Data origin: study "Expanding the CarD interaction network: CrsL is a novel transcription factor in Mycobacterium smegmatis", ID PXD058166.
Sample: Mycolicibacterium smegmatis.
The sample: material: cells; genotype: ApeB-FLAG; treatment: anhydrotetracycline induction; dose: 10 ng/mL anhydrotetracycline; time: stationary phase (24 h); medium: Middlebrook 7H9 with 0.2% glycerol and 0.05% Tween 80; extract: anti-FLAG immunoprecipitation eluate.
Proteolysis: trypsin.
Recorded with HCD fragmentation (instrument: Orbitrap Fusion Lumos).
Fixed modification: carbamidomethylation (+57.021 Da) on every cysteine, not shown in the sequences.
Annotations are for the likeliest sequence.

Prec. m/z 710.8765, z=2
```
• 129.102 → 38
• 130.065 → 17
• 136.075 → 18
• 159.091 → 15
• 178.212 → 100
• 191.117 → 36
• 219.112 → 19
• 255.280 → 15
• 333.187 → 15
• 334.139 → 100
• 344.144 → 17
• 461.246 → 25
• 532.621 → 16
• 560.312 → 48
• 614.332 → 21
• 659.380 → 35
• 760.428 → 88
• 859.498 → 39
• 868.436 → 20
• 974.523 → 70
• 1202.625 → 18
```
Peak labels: 333.187 y3 +TGR, 461.246 y4 +Q, 560.312 y5 +V, 659.380 y6 +V, 760.428 y7 +T, 859.498 y8 +V, 974.523 y9 +D, 1202.625 y11 +DL, 219.112 b2 +FA, 334.139 b3 +D, 191.117 a2, 344.144 int. DLD
Best match: FADLDVTVVQTGR
Match confidence: confident
Alternative assignments: none
Molecular formula: C62H101N17O21
Theoretical neutral mass: 1419.7358 Da
Precursor error: +1.9 ppm
Matched intensity: 66%
Measured neutral mass: 1419.738 Da
Residues the ladder does not order: F1-A2, T11-R13